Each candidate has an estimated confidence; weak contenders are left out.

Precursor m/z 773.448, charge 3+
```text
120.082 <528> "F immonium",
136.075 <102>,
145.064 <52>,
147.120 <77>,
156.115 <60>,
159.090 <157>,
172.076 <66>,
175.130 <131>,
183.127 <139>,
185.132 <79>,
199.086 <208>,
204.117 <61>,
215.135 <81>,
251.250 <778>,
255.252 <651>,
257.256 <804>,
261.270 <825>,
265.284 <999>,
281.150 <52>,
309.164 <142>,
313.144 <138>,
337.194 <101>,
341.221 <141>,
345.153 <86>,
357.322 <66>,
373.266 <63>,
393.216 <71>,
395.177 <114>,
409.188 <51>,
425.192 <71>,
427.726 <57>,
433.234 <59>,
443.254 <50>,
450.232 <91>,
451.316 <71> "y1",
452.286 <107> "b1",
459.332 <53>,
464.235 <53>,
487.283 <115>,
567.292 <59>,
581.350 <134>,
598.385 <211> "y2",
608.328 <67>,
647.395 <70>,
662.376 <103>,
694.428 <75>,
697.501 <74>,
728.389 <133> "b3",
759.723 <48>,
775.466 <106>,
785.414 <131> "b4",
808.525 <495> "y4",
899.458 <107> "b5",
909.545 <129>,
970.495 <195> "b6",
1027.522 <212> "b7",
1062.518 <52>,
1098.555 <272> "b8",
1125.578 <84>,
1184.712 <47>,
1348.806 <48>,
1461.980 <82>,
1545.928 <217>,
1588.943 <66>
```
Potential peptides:
1. [TMTpro]-FEFGNAGAVVLTPLFK[TMTpro] - 99%
Formula: C99[13C]14H174N20[15N]4O27 | Share of listed intensity explained: 23% | Neutral mass: 2317.322 Da | Specificity: one end was not made by the enzyme

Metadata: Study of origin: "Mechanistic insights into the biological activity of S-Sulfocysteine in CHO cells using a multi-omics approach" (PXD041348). The biological material was derived from Cricetulus griseus. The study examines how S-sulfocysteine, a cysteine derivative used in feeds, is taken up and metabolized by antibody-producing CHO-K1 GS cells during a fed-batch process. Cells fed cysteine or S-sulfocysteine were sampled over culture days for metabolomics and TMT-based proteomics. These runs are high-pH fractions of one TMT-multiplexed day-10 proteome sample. Recorded for this sample: run type: fraction series; strain: CHO-K1 GS; material: cells; extract: tryptic peptides, high pH reversed-phase fraction; fraction: fraction 4. The proteins had been digested by trypsin. What were the spectra measured on? timsTOF Pro.